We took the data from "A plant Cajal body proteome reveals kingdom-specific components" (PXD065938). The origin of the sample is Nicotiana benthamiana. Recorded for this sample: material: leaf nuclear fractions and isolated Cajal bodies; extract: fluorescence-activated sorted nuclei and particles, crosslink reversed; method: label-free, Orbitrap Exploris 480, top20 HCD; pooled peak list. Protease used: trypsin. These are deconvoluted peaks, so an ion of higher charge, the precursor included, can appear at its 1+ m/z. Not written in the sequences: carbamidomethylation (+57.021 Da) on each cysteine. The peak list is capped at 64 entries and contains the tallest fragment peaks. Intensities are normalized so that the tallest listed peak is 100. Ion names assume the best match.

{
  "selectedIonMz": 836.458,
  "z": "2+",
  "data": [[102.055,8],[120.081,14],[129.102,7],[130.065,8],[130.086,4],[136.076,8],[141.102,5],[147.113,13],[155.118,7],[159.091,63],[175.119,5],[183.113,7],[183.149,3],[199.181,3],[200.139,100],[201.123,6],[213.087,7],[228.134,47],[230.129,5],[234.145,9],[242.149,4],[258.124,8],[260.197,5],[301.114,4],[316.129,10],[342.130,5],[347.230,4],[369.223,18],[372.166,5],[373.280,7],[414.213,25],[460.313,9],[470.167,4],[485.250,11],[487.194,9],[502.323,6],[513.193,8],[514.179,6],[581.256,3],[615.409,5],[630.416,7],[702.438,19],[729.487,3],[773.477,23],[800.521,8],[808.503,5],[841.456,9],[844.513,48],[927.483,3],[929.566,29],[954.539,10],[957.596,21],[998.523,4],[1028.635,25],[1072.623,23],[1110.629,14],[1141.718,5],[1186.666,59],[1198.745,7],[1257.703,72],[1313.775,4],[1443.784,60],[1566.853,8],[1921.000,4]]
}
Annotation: 147.113 y1 +K, 234.145 y2 +S, 347.230 y3 +I, 460.313 y4 +L, 630.416 y6 +AV, 729.487 y7 +V, 800.521 y8 +A, 929.566 y9 +E, 1028.635 y10 +V, 1141.718 y11 +L, 1198.745 y12 +G, 129.102 y1-H2O, 130.086 y1-NH3, 213.087 b2-H2O, 342.130 b3-H2O, 513.193 b5-H2O, 514.179 b5-NH3, 102.055 a1
Proposed sequence: ETENGLVEAVAVLISK [0.99]
Chemical formula: C73H126N18O26
Intensity explained: 17%
Neutral mass: 1670.901 Da
Likely interfering peptide: NIWANDLAASLELLK/2 at m/z 835.96, with 228.134 b2, 260.197 y2, 373.280 y3, 414.213 b3, 485.250 b4, 502.323 y4, 615.409 y5, 702.438 y6, 773.477 y7, 844.513 y8, 957.596 y9, 1072.623 y10, 1186.666 y11, 1257.703 y12, 1443.784 y13